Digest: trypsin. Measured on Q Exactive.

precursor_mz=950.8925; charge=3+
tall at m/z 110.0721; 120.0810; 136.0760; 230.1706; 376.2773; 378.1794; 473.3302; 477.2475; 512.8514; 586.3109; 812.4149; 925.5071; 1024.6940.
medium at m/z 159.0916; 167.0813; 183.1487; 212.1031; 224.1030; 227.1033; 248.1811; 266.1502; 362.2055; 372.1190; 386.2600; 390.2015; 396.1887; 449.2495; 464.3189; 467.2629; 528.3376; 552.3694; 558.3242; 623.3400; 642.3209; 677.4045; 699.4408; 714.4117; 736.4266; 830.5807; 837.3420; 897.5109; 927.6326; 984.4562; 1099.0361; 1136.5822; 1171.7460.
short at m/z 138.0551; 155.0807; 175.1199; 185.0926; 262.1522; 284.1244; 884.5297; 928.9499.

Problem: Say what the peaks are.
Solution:
376.2773,y1 +K(tmt)
473.3302,y2 +P
830.5807,y3 +K(tmt)
927.6326,y4 +P
464.3189,y4(2+)
1024.6940,y5 +P
512.8514,y5(2+)
1171.7460,y6 +F
390.2015,b1 +(tmt)-C(cam)
586.3109,b3 +PV
812.4149,b5 +PE
925.5071,b6 +I
1136.5822,b9 +PGG
362.2055,a1
558.3242,a3
155.0807,int PG
167.0813,int PS-18
185.0926,int PS
212.1031,int PGG
227.1033,int PE
396.1887,int PGGPS
552.3694,int PPK(tmt)
699.4408,int FPPK(tmt)
120.0810,Imm-F
230.1706,intact tag

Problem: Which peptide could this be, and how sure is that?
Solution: (tmt)-C(cam)PVPEIPGGPSVFIFPPK(tmt)PK(tmt)
Estimated probability: 99%

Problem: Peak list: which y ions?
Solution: y1, y2, y3, y4, y5 and y6.

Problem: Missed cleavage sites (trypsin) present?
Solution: There are none.

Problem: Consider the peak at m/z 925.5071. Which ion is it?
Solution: Identity of m/z 925.5071: b6 - the first 6 residues (CPVPEI), charge 1+.